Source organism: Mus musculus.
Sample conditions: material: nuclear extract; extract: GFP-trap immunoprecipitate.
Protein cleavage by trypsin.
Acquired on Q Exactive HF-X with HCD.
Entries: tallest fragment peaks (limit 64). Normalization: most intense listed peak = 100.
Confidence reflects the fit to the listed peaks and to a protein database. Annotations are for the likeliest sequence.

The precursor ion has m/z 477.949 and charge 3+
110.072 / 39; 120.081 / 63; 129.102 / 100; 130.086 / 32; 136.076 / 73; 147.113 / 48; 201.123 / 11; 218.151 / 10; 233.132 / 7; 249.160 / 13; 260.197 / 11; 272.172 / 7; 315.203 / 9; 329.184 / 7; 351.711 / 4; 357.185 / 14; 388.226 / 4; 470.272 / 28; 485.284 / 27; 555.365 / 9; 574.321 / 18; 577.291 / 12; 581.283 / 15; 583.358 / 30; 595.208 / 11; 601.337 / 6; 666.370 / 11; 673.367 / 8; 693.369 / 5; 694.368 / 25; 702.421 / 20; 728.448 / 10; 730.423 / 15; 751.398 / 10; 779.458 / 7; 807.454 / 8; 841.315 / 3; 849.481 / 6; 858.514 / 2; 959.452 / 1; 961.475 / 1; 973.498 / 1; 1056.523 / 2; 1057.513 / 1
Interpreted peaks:
* 147.113 = y1 +K
* 218.151 = y2 +A
* 574.321 = y5 +EVQ
* 702.421 = y6 +K
* 351.711 = y6++
* 849.481 = y7 +F
* 357.185 = b3 +RAE
* 470.272 = b4 +L
* 583.358 = b5 +L
* 730.423 = b6 +F
* 858.514 = b7 +K
* 129.102 = y1-H2O
* 130.086 = y1-NH3
* 201.123 = y2-NH3
* 329.184 = y3-NH3
* 485.284 = b8-H2O++
* 555.365 = a5
* 120.081 = imm(F)
Matches:
* RAELLFKEVQAK (confidence 0.99)
Chemical formula: C65H110N18O18
Cleavages seen: 7 of 11
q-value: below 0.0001
From protein: MORC family CW-type zinc finger protein 1 (Morc1, Q9WVL5)
Protein's organism: Mus musculus
Precursor neutral mass: 1430.825 Da